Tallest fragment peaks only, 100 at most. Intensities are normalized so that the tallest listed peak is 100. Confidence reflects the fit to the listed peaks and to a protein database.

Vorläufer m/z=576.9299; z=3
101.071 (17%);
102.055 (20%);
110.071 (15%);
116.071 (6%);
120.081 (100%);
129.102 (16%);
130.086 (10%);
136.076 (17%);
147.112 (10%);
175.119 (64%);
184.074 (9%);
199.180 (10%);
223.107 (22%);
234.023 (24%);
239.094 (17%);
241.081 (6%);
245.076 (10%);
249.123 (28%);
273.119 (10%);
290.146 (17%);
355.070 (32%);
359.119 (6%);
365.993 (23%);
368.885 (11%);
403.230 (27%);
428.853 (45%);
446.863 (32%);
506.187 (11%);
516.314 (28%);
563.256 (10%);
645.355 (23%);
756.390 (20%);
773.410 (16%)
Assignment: SYM[+15.9949]SQEDVQELLDR 90%
Modified residues: oxidation on M3
Formula: C71H113N19O29S
Error: +0.4 ppm
Precursor neutral mass: 1727.768 Da
Cleavage: one end was not made by the enzyme
Peak assignments:
- y1 +R, 175.119
- y2 +D, 290.146
- y3 +L, 403.230
- y4 +L, 516.314
- y5 +E, 645.355
- y6 +Q, 773.410
- y2-NH3, 273.119
- y6-NH3, 756.390
- a2, 223.107
- imm Q, 101.071
- imm E, 102.055
- imm Y, 136.076

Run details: Biological source: Rattus norvegicus. Recorded for this sample: method: nanoLC-MS/MS, data-dependent acquisition, label-free. Digest: trypsin.